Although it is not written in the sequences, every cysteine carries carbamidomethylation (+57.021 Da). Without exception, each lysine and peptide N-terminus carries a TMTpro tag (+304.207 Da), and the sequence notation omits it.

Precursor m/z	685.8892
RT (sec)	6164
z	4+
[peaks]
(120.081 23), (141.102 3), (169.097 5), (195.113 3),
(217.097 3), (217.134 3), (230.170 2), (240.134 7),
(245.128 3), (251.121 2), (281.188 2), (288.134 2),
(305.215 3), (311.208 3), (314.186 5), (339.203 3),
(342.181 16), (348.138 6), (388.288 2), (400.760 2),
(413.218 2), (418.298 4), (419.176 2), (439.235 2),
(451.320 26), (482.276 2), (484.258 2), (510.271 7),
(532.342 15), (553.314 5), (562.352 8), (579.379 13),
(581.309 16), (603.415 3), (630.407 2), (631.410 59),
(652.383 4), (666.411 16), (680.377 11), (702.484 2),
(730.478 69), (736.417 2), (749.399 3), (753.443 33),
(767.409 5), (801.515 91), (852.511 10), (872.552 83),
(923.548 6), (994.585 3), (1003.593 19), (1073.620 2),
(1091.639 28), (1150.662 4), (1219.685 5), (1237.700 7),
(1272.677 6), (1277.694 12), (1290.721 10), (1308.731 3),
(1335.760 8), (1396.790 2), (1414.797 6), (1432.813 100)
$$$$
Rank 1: INVVAAMFSAPPFPAAVSSQK
Estimated confidence: 99%
PTMs: only the fixed ones
Molecular formula: C114[13C]14H204N26[15N]4O33S
Calculated monoisotopic mass: 2739.5279 Da
Intensity explained: 90%
Bond coverage: 19 of 20
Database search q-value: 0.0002
Observed mass: 2739.528 Da
Order not shown by the fragments: P12-F13
Matched peaks:
y11 1432.81
b5 801.52
b6 872.55
b4 730.48
b3 631.41
y4 753.44
y8 1091.64
y1 451.32
imm. F 120.08
b7 1003.59
internal PPF 342.18
internal PPFPAA 581.31
y3 666.41
b2 532.34
y2 579.38
y5 852.51
b10-18 1290.72
y10 1335.76
y2-17 562.35
internal PPFPA 510.27
internal PAA 240.13
b9 1237.70
y6 923.55
y11-18 1414.80
internal AP 169.10
b9-18 1219.69
b8 1150.66
b1 418.30
internal PAAV 339.20
internal AP-28 141.10
y7 994.59
a3 603.42
internal PF 245.13
internal PP 195.11
whole tag 305.22
b10 1308.73
internal PF-28 217.13
internal PFPAA 484.26
internal APPF 413.22
a4 702.48
y4-17 736.42
y8-18 1073.62
internal PPFP 439.24

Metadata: Sample organism: Rattus norvegicus. Conditions of this sample: material: hippocampus; time: young adult (8 weeks old at start); tmt mix: ethanol gavage and water gavage rats; fraction: 10. The proteins had been digested by trypsin. For these measurements the instrument was Q Exactive HF.